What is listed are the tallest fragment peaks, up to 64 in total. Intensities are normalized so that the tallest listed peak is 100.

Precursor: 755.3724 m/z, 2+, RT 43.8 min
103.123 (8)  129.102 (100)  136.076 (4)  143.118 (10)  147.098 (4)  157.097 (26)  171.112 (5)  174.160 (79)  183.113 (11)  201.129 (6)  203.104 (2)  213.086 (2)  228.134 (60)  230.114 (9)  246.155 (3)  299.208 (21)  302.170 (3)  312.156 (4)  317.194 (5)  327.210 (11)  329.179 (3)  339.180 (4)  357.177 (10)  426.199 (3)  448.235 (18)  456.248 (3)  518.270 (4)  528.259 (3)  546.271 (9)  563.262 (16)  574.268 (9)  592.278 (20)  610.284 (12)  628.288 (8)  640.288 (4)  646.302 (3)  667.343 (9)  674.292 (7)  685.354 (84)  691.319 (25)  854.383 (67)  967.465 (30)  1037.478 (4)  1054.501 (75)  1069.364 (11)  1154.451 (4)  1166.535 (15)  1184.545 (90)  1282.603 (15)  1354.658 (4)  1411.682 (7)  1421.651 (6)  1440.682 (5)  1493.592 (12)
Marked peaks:
* 129.10 = a2
* 1054.50 = y9
* 854.38 = y7
* 228.13 = b3
* 967.47 = y8
* 157.10 = b2
* 691.32 = y6
* 592.28 = y10^2
* 448.24 = y4
* 563.26 = y5
* 1282.60 = y11
* 357.18 = GAVE internal
* 143.12 = AV-CO internal
* 674.29 = y6-NH3
* 317.19 = y3
* 171.11 = AV internal
* 1037.48 = y9-NH3
* 136.08 = imm(Y)
* 246.16 = y2
* 456.25 = b5
First choice: VGAVESLYQDMAAR
Conf.: very high
Competing matches: none
Elemental formula: C64H104N18O22S; Calculated monoisotopic mass: 1508.7293 Da; Precursor error: +0.6 ppm; Explained intensity: 52%; Bond coverage: 11 of 13; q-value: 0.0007; Measured neutral mass: 1508.730 Da; Order not shown by the fragments: V1-G2, A13-R14

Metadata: The digest was prepared with trypsin.